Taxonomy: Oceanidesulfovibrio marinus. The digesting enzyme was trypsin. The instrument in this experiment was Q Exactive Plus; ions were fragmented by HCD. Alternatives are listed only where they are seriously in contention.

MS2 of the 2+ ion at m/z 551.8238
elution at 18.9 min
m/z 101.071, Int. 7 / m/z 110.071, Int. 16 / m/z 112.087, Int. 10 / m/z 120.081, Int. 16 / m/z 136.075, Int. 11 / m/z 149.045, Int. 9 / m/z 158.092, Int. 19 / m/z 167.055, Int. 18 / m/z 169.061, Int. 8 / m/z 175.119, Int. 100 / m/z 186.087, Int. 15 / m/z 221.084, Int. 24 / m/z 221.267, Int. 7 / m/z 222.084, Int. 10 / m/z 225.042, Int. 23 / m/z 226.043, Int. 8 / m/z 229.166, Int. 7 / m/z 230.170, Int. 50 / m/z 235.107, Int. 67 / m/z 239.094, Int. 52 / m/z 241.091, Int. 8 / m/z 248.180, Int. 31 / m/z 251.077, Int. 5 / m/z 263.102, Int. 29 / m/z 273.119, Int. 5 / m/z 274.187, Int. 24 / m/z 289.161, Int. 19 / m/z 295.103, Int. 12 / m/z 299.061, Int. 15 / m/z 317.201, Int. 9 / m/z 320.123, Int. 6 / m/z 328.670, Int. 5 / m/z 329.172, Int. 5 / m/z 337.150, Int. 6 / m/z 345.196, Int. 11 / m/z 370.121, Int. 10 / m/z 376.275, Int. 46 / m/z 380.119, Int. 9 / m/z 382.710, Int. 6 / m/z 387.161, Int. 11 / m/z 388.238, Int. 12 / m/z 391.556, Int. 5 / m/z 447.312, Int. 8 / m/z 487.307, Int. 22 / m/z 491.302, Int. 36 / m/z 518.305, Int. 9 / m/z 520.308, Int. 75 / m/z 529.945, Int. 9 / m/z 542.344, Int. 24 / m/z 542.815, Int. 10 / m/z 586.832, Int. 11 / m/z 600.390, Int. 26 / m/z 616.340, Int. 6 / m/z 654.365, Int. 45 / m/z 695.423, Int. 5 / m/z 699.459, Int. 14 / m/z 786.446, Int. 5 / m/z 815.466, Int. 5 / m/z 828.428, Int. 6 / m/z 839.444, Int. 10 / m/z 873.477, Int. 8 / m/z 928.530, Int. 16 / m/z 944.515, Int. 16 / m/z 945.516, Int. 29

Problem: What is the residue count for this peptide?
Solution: Peptide length = 9 residues.

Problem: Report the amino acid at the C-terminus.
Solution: Arginine, R.

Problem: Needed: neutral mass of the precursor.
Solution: Result 1101.633 Da; calc: (m/z − 1.00728) × 2.

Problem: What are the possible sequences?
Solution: {"[TMT6plex]-SAVIVGGDR": "high"}

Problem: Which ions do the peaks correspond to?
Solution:
175.119 y1
616.340 y6
786.446 y8
317.201 b1
388.238 b2
487.307 b3
600.390 b4
699.459 b5
928.530 b8
158.092 y1-NH3
273.119 y2-NH3
387.161 y4-NH3
542.815 parent-H2O^2
112.087 immonium R-NH3
230.170 intact tag

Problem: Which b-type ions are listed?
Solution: b1, b2, b3, b4, b5 and b8.

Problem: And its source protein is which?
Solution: Phosphotransacetylase family protein (DQK91_02045, A0A6P1ZLQ5), residues 257 to 265.

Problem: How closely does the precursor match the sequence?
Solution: That is an error of -1.3 ppm, since the calculated m/z is 551.8245.